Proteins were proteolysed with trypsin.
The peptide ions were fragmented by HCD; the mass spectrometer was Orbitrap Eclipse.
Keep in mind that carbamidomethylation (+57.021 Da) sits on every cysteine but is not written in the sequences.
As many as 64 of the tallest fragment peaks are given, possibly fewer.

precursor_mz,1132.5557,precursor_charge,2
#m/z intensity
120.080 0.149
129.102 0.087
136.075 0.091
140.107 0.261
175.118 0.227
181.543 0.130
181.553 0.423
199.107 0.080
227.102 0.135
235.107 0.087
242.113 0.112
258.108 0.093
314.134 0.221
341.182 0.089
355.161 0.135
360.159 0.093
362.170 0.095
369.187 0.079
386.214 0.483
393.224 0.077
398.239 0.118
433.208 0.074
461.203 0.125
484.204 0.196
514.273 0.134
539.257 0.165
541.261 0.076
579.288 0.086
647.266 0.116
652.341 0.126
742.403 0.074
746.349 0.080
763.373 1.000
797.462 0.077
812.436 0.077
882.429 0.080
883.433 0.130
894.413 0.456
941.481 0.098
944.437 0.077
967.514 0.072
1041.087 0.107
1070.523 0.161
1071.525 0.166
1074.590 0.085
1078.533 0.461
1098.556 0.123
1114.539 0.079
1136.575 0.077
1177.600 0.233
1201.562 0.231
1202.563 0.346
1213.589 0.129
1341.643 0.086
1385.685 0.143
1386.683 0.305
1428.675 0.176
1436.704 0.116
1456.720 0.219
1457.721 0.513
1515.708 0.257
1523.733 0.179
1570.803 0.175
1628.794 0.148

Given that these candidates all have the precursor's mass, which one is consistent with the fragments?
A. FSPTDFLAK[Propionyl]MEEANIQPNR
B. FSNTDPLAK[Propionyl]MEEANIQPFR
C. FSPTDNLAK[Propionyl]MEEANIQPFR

The answer is A, FSPTDFLAK[Propionyl]MEEANIQPNR. Matching b and y ions: 11 for A, 2 for B and 3 for C.

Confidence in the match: good
Identified fragments: 386.21 [y_3], 1201.56 [y_10], 175.12 [y_1], 314.13 [PTD internal], 1456.72 [y_12], 1071.53 [y_9 13C], 1070.52 [y_9], 120.08 [immonium F], 1385.69 [y_11], 514.27 [y_4], 461.20 [PTDF internal], 941.48 [y_8], 235.11 [b_2], 369.19 [y_3-NH3], 812.44 [y_7], 433.21 [b_4]